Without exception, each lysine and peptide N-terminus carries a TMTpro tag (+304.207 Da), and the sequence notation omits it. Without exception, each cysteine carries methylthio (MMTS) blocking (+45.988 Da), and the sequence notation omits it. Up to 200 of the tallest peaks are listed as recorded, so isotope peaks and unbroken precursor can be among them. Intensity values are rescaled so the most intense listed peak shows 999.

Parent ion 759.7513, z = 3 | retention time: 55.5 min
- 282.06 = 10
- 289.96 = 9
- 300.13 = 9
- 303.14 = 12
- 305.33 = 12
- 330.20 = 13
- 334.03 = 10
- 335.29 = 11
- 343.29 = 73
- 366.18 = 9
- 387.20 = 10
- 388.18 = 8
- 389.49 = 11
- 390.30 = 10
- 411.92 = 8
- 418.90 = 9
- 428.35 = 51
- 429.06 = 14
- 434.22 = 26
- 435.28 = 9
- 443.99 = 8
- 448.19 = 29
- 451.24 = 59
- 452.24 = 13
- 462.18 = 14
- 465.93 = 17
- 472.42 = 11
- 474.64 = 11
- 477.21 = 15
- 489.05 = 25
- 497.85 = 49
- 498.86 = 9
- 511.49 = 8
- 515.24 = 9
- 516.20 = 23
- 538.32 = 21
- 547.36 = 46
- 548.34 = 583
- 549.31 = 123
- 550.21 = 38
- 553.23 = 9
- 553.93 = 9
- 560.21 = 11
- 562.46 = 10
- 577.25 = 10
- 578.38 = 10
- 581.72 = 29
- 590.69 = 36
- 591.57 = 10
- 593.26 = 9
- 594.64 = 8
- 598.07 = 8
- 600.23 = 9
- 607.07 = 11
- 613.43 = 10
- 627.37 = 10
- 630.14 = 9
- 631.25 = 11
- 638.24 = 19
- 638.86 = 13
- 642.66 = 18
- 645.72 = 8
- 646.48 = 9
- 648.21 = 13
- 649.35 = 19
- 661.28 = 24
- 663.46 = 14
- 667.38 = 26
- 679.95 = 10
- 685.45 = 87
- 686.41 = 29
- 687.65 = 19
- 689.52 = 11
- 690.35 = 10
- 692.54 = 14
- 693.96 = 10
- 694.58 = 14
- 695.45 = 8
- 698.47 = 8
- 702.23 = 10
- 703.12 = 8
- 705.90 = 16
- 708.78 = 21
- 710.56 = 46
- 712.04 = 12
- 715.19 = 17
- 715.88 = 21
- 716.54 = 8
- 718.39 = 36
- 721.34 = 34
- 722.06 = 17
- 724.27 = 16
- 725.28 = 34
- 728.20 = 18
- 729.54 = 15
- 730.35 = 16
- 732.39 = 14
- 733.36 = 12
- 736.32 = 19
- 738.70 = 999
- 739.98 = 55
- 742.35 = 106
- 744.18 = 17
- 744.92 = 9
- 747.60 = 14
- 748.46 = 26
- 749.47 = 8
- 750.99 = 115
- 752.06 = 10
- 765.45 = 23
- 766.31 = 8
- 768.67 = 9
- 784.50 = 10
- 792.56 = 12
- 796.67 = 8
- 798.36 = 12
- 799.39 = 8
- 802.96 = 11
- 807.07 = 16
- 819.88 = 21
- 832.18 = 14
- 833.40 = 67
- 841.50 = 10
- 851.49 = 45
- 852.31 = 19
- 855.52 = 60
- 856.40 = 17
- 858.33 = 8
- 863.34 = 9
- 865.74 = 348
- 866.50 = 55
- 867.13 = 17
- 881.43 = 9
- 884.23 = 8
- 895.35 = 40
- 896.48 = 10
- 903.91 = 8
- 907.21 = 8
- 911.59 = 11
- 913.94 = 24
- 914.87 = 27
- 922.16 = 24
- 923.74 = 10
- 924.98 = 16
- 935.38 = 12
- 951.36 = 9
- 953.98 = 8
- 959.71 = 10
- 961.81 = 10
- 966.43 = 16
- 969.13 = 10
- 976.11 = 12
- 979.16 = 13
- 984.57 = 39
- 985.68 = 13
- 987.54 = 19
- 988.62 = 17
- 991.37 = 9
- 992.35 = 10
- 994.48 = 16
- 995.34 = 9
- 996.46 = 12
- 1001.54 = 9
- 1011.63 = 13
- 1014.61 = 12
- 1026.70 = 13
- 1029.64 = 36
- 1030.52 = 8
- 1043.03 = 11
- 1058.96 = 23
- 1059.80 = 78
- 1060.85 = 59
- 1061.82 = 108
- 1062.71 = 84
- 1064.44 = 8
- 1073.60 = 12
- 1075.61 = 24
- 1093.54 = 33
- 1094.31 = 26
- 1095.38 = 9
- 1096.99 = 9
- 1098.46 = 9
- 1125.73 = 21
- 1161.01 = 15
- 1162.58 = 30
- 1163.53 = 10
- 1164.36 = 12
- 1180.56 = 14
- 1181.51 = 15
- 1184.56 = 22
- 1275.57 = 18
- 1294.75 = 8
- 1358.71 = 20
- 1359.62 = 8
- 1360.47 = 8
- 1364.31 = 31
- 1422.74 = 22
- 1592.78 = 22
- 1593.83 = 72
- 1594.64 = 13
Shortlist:
1) EQGM[Oxidation]EVVSIEGIHPK, probability 0.98
Mods: oxidation on M4
Monoisotopic mass: 2276.2332 Da
Precursor error: -0.5 ppm
Backbone bonds with an ion: 9 of 14
From protein: Kelch-like ECH-associated protein 1 (KEAP1, Q14145)
Residues: 117-131
Species: Homo sapiens
Order not fixed by the main ion series: Q2-E5, G11-I12
Fragment assignments: 343.29 -> y3^2, 428.35 -> y5^2, 434.22 -> b1, 435.28 -> b1 13C, 451.24 -> y1, 452.24 -> y1 13C, 538.32 -> b7-18^2, 547.36 -> b7^2, 548.34 -> y2, 581.72 -> b8-18^2, 590.69 -> b8^2, 667.38 -> y3-18, 685.45 -> y3, 686.41 -> y3 13C, 855.52 -> y5, 856.40 -> y5 13C, 865.74 -> b13^2, 895.35 -> b5, 896.48 -> b5 13C, 984.57 -> y6, 985.68 -> y6 13C, 1075.61 -> b7-18, 1093.54 -> b7, 1162.58 -> b8-18, 1163.53 -> b8-18 13C, 1184.56 -> y8, 1422.74 -> b10, 1592.78 -> b12

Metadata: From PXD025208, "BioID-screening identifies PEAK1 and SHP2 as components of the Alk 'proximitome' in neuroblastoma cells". Organism(s): Homo sapiens. Sample conditions: strain: neuroblastoma cell line expressing inducible ALK-BirA*; material: cells; extract: streptavidin pull-down of biotinylated proteins. The protease here was trypsin. Note that the data were acquired on Orbitrap Fusion Lumos with CID fragmentation. The fragment scans are low resolution (about ±0.5 m/z).